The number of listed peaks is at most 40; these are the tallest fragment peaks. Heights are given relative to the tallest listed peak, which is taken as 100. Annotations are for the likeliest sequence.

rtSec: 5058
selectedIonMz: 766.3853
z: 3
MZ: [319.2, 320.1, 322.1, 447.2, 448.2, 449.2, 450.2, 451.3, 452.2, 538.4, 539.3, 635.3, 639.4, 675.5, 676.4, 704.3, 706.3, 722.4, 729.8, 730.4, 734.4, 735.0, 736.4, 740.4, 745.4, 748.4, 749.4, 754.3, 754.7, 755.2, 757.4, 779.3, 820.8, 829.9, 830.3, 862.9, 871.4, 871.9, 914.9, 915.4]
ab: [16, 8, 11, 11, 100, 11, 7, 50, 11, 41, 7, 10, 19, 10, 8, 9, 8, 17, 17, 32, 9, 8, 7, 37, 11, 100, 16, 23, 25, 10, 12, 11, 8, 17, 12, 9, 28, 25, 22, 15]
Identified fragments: 451.3 [y1], 452.2 [y1 M+1], 538.4 [y2], 539.3 [y2 M+1], 639.4 [y3], 729.8 [b13(2+)], 740.4 [y4], 779.3 [b14(2+)], 820.8 [b15-18(2+)], 829.9 [b15(2+)], 871.4 [b16-18(2+)], 914.9 [b17-18(2+)]
Likeliest peptide: WEAVDESELEAQAVTTSK(+304.21) 90%
Mods: a TMTpro tag on K18
Theoretical neutral mass: 2296.1395 Da
Share of listed intensity explained: 33%
Protein match: U2 snRNP-associated SURP motif-containing protein (U2SURP, O15042)
Organism: Homo sapiens
Order not shown by the fragments: W1-A13

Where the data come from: Biological source: Homo sapiens. Recorded for this sample: strain: Ramos; material: cells; extract: streptavidin enrichment of probe-labelled proteins (protein-directed ABPP); method: TMT multiplex, MS3, Orbitrap; multiplexed conditions: DMSO or competitors FWG-1A, FWG-1B, FWG-2A, FWG-2B (50 µM, 3 h) followed by alkyne probes FWG-3A, FWG-3B, FWG-4A, FWG-4B (10 µM, 1 h); fraction: 03. Digestion was done with trypsin. Fragmentation used: CID. Fragments were measured at unit resolution, so match them within 0.5 m/z.